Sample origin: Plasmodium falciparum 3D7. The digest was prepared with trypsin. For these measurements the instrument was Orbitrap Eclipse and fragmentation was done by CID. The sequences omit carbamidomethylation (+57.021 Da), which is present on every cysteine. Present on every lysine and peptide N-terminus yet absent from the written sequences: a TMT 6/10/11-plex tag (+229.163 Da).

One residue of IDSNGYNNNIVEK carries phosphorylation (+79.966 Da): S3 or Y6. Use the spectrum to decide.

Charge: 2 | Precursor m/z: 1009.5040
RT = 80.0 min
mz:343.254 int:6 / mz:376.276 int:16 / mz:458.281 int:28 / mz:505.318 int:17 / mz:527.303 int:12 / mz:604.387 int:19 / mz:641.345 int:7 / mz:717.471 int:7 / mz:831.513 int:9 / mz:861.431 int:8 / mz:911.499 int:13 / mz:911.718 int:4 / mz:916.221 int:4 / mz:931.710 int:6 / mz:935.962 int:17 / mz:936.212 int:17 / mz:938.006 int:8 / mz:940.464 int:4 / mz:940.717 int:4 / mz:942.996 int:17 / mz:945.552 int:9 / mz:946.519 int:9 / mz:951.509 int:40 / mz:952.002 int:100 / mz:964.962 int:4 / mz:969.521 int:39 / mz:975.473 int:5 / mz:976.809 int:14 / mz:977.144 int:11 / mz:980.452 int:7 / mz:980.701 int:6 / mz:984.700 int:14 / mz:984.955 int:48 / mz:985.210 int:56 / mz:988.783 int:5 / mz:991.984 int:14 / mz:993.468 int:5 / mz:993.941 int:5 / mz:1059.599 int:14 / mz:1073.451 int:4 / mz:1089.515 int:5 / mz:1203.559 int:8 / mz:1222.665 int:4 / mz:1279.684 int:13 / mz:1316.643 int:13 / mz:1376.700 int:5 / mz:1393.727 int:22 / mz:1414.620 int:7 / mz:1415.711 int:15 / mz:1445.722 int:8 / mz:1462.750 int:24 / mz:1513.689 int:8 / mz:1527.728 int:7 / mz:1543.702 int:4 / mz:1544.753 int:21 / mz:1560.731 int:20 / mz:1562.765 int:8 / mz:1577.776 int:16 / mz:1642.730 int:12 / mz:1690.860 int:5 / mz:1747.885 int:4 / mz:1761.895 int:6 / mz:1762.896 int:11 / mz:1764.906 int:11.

The peptide is IDS(ph)NGYNNNIVEK; the site is S3. The site that agrees with y8 at 1222.665, y9 at 1279.684 and y10 at 1393.727 is S3 and not Y6.

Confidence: confident
Assignments:
343.254 b1
376.276 y1
458.281 b2
505.318 y2
527.303 b3-H3PO4
604.387 y3
641.345 b4-H3PO4
717.471 y4
831.513 y5
861.431 b6-H3PO4
945.552 y6
975.473 b7-H3PO4
1059.599 y7
1073.451 b7
1089.515 b8-H3PO4
1203.559 b9-H3PO4
1222.665 y8
1279.684 y9
1316.643 b10-H3PO4
1376.700 y10-NH3
1393.727 y10
1414.620 b10
1415.711 b11-H3PO4
1462.750 y11-H3PO4
1513.689 b11
1543.702 y11-NH3
1544.753 b12-H3PO4
1560.731 y11
1577.776 y12-H3PO4
1642.730 b12